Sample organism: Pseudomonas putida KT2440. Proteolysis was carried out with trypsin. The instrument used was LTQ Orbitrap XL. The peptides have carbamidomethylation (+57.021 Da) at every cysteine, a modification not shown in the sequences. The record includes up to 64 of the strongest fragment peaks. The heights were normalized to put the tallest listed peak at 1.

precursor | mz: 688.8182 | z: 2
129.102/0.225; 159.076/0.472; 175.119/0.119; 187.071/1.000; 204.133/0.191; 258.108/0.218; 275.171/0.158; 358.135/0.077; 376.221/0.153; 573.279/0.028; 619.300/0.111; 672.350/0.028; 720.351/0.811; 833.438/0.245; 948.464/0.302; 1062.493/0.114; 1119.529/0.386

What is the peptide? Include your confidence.
DAAGNDITNETAGK, 0.99

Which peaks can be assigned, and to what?
187.07	b2
720.35	y7
159.08	a2
1119.53	y11
948.46	y9
833.44	y8
129.10	y1-H2O
258.11	b3
204.13	y2
275.17	y3
376.22	y4
1062.49	y10
619.30	y6
358.14	internal-AGND